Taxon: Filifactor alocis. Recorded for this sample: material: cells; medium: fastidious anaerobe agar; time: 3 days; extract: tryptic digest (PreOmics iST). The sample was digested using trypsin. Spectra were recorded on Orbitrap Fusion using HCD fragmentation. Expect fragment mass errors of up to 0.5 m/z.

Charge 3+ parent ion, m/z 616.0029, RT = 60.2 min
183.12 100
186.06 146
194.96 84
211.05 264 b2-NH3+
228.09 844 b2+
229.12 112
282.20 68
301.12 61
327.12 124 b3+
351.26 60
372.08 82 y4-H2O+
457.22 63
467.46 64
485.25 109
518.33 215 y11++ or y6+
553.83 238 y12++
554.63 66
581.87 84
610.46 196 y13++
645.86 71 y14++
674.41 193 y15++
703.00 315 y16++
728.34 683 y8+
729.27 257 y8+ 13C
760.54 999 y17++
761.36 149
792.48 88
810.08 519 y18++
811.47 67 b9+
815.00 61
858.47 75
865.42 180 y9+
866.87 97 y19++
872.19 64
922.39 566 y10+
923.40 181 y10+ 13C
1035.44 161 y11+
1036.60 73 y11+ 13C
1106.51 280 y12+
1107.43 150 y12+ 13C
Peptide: LNVN(deam)GGAIAIGHPIGASGAR 98%
Modified residues: deamidation on N4 | Molecular formula: C79H132N26O25 | Monoisotopic mass: 1844.9857 Da | Precursor mass error: +0.6 ppm | Cleavages seen: 12 of 19 | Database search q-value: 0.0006 | Residues whose order the peaks leave open: P13-R20